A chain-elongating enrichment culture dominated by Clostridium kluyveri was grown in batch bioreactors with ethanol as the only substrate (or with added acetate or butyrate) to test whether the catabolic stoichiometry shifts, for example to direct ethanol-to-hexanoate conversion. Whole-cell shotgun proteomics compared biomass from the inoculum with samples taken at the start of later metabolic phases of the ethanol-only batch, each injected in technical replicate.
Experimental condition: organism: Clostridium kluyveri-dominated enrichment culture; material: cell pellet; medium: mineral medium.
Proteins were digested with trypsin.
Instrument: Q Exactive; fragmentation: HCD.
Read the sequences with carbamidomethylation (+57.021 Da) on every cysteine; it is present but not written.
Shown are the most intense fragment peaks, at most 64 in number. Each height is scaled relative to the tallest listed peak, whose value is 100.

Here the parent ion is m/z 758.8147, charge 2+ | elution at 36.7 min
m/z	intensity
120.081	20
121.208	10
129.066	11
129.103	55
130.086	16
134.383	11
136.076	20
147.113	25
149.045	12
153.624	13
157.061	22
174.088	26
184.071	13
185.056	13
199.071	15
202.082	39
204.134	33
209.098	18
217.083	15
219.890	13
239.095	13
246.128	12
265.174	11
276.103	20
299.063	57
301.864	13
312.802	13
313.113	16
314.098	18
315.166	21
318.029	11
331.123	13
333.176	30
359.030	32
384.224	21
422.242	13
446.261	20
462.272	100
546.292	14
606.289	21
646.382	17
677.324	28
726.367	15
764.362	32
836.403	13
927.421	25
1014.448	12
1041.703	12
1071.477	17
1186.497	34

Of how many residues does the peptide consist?
A total of 14 residues.

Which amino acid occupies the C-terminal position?
K (lysine).

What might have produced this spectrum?
#1 NSEDGSYSACIEGK	very high, 99%

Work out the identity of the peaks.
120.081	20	?
121.208	10	?
129.066	11	?
129.103	55	y1-H2O
130.086	16	y1-NH3
134.383	11	?
136.076	20	immonium Y
147.113	25	y1
149.045	12	?
153.624	13	?
157.061	22	?
174.088	26	a2
184.071	13	b2-H2O
185.056	13	b2-NH3
199.071	15	internal SE-H2O
202.082	39	b2
204.134	33	y2
209.098	18	?
217.083	15	internal SE
219.890	13	?
239.095	13	?
246.128	12	?
265.174	11	?
276.103	20	?
299.063	57	?
301.864	13	?
312.802	13	?
313.113	16	b3-H2O
314.098	18	b3-NH3
315.166	21	y3-H2O
318.029	11	?
331.123	13	b3
333.176	30	y3
359.030	32	?
384.224	21	?
422.242	13	?
446.261	20	y4
462.272	100	?
546.292	14	?
606.289	21	y5
646.382	17	?
677.324	28	y6
726.367	15	?
764.362	32	y7
836.403	13	?
927.421	25	y8
1014.448	12	y9
1041.703	12	?
1071.477	17	y10
1186.497	34	y11

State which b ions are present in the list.
b2 and b3.

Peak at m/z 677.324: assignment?
That's y6 at m/z 677.324, in other words the last 6 residues (ACIEGK), charge 1+.